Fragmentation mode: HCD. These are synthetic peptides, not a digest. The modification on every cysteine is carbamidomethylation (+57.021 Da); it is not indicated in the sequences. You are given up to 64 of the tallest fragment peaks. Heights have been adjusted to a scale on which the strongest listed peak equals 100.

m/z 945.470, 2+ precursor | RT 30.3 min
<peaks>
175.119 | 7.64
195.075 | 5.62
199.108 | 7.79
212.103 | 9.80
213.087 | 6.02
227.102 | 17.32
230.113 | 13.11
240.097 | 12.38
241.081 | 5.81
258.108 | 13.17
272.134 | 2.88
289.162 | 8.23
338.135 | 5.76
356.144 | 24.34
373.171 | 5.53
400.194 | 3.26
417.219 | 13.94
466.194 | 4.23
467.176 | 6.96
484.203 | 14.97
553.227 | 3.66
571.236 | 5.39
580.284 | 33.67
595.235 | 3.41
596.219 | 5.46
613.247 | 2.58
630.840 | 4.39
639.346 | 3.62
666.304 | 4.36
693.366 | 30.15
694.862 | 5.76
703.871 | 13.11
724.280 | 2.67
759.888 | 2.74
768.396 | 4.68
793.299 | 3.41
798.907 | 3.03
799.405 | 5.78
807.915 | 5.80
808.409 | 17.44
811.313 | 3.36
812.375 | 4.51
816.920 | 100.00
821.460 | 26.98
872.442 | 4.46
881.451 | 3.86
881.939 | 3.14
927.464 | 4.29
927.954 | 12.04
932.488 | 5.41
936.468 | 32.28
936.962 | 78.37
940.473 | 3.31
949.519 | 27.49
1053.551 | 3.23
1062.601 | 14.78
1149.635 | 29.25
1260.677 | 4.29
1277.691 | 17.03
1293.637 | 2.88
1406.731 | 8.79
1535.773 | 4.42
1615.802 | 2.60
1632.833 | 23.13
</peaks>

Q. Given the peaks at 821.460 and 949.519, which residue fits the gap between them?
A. The gap comes to 128.059. The residue that fits is glutamine (Q), residue mass 128.059.

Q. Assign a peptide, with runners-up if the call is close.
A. QEPEEQSLQKLYQNR (0.99)

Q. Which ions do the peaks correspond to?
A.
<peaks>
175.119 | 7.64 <y_1>
195.075 | 5.62 <?>
199.108 | 7.79 <internal EP-28>
212.103 | 9.80 <?>
213.087 | 6.02 <?>
227.102 | 17.32 <internal EP>
230.113 | 13.11 <a_2>
240.097 | 12.38 <b_2-18>
241.081 | 5.81 <b_2-17>
258.108 | 13.17 <b_2>
272.134 | 2.88 <y_2-17>
289.162 | 8.23 <y_2>
338.135 | 5.76 <b_3-17>
356.144 | 24.34 <internal EPE>
373.171 | 5.53 <?>
400.194 | 3.26 <y_3-17>
417.219 | 13.94 <y_3>
466.194 | 4.23 <b_4-18>
467.176 | 6.96 <b_4-17>
484.203 | 14.97 <b_4>
553.227 | 3.66 <?>
571.236 | 5.39 <internal PEEQS>
580.284 | 33.67 <y_4>
595.235 | 3.41 <b_5-18>
596.219 | 5.46 <b_5-17>
613.247 | 2.58 <b_5>
630.840 | 4.39 <y_10-17^2>
639.346 | 3.62 <y_10^2>
666.304 | 4.36 <?>
693.366 | 30.15 <y_5>
694.862 | 5.76 <y_11-18^2>
703.871 | 13.11 <y_11^2>
724.280 | 2.67 <b_6-17>
759.888 | 2.74 <?>
768.396 | 4.68 <y_12^2>
793.299 | 3.41 <?>
798.907 | 3.03 <?>
799.405 | 5.78 <?>
807.915 | 5.80 <y_13-18^2>
808.409 | 17.44 <y_13-17^2>
811.313 | 3.36 <b_7-17>
812.375 | 4.51 <?>
816.920 | 100.00 <y_13^2>
821.460 | 26.98 <y_6>
872.442 | 4.46 <y_14-18^2>
881.451 | 3.86 <?>
881.939 | 3.14 <?>
927.464 | 4.29 <?>
927.954 | 12.04 <?>
932.488 | 5.41 <y_7-17>
936.468 | 32.28 <p-18^2>
936.962 | 78.37 <p-17^2>
940.473 | 3.31 <?>
949.519 | 27.49 <y_7>
1053.551 | 3.23 <?>
1062.601 | 14.78 <y_8>
1149.635 | 29.25 <y_9>
1260.677 | 4.29 <y_10-17>
1277.691 | 17.03 <y_10>
1293.637 | 2.88 <b_11-17>
1406.731 | 8.79 <y_11>
1535.773 | 4.42 <y_12>
1615.802 | 2.60 <y_13-17>
1632.833 | 23.13 <y_13>
</peaks>

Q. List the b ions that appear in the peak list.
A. b2, b4 and b5.

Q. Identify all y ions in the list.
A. y1, y2, y3, y4, y5, y6, y7, y8, y9, y10, y11, y12 and y13.

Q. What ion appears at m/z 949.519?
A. The peak at m/z 949.519 belongs to y_7, i.e. the last 7 residues (QKLYQNR), charge 1+.